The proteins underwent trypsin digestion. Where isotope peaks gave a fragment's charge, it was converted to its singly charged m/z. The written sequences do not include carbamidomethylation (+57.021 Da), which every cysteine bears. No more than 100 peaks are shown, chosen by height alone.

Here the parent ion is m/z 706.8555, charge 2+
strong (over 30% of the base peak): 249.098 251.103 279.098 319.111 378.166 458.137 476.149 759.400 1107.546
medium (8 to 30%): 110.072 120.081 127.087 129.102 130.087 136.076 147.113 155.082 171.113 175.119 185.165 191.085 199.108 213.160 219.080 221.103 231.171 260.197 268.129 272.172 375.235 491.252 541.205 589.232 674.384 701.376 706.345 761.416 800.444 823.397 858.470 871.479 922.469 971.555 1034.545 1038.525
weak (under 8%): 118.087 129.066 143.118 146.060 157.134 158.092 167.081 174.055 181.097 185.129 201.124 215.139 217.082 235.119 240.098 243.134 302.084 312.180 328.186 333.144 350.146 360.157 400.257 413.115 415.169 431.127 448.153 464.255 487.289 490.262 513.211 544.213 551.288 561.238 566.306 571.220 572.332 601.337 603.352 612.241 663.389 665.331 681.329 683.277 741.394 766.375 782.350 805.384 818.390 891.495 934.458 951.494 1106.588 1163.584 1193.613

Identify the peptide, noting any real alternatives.
DYVLVGTNSGM[+15.9949]IK
Chance of being right: 99%

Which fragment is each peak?
129.102 [y(1)-H2O], 130.087 [y(1)-NH3], 136.076 [imm Y], 147.113 [y(1)], 251.103 [a(2)], 260.197 [y(2)], 279.098 [b(2)], 360.157 [b(3)-H2O], 378.166 [b(3)], 400.257 [y(4)-CH4SO], 464.255 [y(4)], 487.289 [y(5)-CH4SO], 491.252 [b(4)], 551.288 [y(5)], 665.331 [y(6)], 759.400 [y(8)-CH4SO], 766.375 [y(7)], 805.384 [y(8)-H2O], 823.397 [y(8)], 858.470 [y(9)-CH4SO], 922.469 [y(9)], 971.555 [y(10)-CH4SO]